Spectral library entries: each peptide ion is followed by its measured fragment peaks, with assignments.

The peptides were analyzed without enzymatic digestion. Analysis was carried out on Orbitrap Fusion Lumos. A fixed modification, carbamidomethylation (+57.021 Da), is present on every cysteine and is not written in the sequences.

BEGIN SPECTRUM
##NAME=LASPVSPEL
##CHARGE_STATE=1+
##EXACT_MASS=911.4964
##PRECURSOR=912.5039
| mass | Rel. Int. | ion |
| :--- | :--- | :--- |
| 358.196 | 100 | y3 |
| 284.159 | 70 | int SPV |
| 445.228 | 55 | y4 |
| 227.102 | 41 | int PE |
| 266.149 | 36 | int SPV-18 |
| 641.349 | 25 | y6 |
| 197.128 | 24 | int PV |
| 169.133 | 24 | int PV-28 |
| 371.191 | 24 | int SPVS |
| 314.133 | 24 | int SPE |
| 185.092 | 22 | int SP |
| 353.180 | 19 |  |
| 243.133 | 18 | y2-18 |
| 272.159 | 17 | b3 |
| 157.097 | 16 | int SP-28 |
| 537.299 | 14 | b6-18 |
| 468.279 | 13 | b5 |
| 199.107 | 10 | int PE-28 |
| 427.216 | 9 | y4-18 |
| 185.128 | 9 | b2 |
| 555.311 | 8 | b6 |
| 261.143 | 8 | y2 |
| 510.253 | 8 | int PVSPE |
| 340.184 | 7 | y3-18 |
| 256.164 | 6 |  |
| 355.196 | 6 | int ASPV |
| 440.285 | 6 | a5 |
| 728.382 | 6 | y7 |
| 623.340 | 6 | y6-18 |
| 369.211 | 6 | b4 |
| 214.154 | 6 |  |
| 381.211 | 5 | int PVSP |
| 326.198 | 5 |  |
| 424.217 | 5 |  |
| 519.292 | 5 |  |
| 335.170 | 5 |  |
| 339.201 | 5 |  |
| 397.242 | 5 |  |
| 296.122 | 4 | int SPE-18 |
| 442.226 | 4 |  |
END SPECTRUM
Chance of being right: 99%

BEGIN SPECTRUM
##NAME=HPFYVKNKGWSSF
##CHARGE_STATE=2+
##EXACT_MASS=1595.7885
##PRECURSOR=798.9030
| mass | Rel. Int. | ion |
| :--- | :--- | :--- |
| 1578.779 | 100 |  |
| 790.395 | 63 | parent-17(2+) |
| 1597.786 | 50 | parent iso1 |
| 1596.783 | 46 | parent |
| 1460.735 | 43 |  |
| 235.118 | 35 | b2 |
| 1459.733 | 22 | y12 |
| 1414.700 | 16 | b12-17 |
| 1362.669 | 14 | y11 |
| 364.175 | 13 | b3-18 |
| 1215.609 | 12 | y10 |
| 1561.754 | 12 |  |
| 110.071 | 11 | immonium H |
| 664.337 | 9 | b11-17(2+) |
| 620.823 | 9 | b10-17(2+) |
| 953.476 | 7 | y8 |
| 129.101 | 6 |  |
| 825.386 | 6 | y7 |
| 469.239 | 5 |  |
| 780.887 | 5 |  |
| 930.951 | 5 |  |
| 1069.932 | 5 |  |
| 711.347 | 5 | y6 |
| 663.841 | 5 | b11-18(2+) |
| 1343.545 | 5 |  |
| 217.132 | 4 |  |
| 891.116 | 4 |  |
| 620.325 | 4 | b10-18(2+) |
| 905.328 | 4 |  |
| 989.661 | 4 |  |
| 178.150 | 4 |  |
| 893.706 | 4 |  |
| 1198.595 | 4 | y10-17 |
| 570.321 | 4 |  |
| 684.733 | 4 |  |
| 716.354 | 4 | b12(2+) |
| 865.874 | 4 |  |
| 825.307 | 4 |  |
| 629.826 | 4 |  |
| 122.080 | 4 |  |
END SPECTRUM
Chance of being right: 99%

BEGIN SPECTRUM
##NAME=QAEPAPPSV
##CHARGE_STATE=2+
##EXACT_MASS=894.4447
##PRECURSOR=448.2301
| mass | Rel. Int. | ion |
| :--- | :--- | :--- |
| 497.307 | 100 |  |
| 400.254 | 57 |  |
| 469.311 | 55 |  |
| 129.102 | 39 |  |
| 678.344 | 35 | y7-18 |
| 399.222 | 32 | y4 |
| 496.274 | 32 |  |
| 302.170 | 28 | y3 |
| 478.263 | 27 |  |
| 120.080 | 25 |  |
| 594.359 | 23 |  |
| 322.175 | 23 |  |
| 200.102 | 23 | b2 |
| 382.244 | 22 |  |
| 479.297 | 21 |  |
| 183.076 | 21 | b2-17 |
| 122.081 | 18 |  |
| 778.443 | 18 |  |
| 549.300 | 15 | y6-18 |
| 104.070 | 13 |  |
| 251.138 | 13 |  |
| 895.421 | 12 |  |
| 118.086 | 12 | y1 |
| 297.683 | 11 |  |
| 760.433 | 11 |  |
| 381.212 | 9 | y4-18 |
| 258.108 | 9 |  |
| 110.071 | 9 |  |
| 576.347 | 8 |  |
| 181.133 | 8 |  |
| 696.353 | 8 | y7 |
| 379.197 | 8 |  |
| 195.112 | 8 |  |
| 132.102 | 7 |  |
| 311.144 | 7 |  |
| 660.334 | 7 |  |
| 166.049 | 7 |  |
| 136.075 | 7 |  |
| 226.154 | 7 |  |
| 428.212 | 6 |  |
END SPECTRUM
Chance of being right: 98%

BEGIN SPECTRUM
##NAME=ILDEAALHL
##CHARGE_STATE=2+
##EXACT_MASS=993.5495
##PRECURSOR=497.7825
| mass | Rel. Int. | ion |
| :--- | :--- | :--- |
| 768.386 | 100 | y7 |
| 199.180 | 57 | a2 |
| 269.160 | 53 | y2 |
| 881.470 | 52 | y8 |
| 129.102 | 39 |  |
| 637.292 | 19 |  |
| 110.071 | 18 | immonium H |
| 653.357 | 17 | y6 |
| 146.117 | 15 |  |
| 227.175 | 14 | b2 |
| 387.149 | 13 | int DEAA |
| 524.317 | 11 | y5 |
| 397.207 | 10 |  |
| 750.378 | 9 | y7-18 |
| 382.244 | 9 | y3 |
| 251.149 | 9 | y2-18 |
| 451.299 | 8 |  |
| 257.148 | 8 |  |
| 500.232 | 7 |  |
| 120.080 | 7 |  |
| 316.112 | 7 | int DEA |
| 131.081 | 7 |  |
| 453.281 | 6 | y4 |
| 342.200 | 6 | b3 |
| 159.075 | 6 |  |
| 178.151 | 5 |  |
| 609.297 | 5 |  |
| 692.744 | 4 |  |
| 628.338 | 4 |  |
| 136.075 | 4 |  |
| 654.806 | 4 |  |
| 867.128 | 4 |  |
| 197.127 | 4 |  |
| 769.748 | 4 |  |
| 791.466 | 4 |  |
| 785.488 | 4 |  |
| 268.165 | 4 |  |
| 149.059 | 4 |  |
| 650.261 | 4 |  |
| 229.117 | 4 | int LD |
END SPECTRUM
Chance of being right: 99%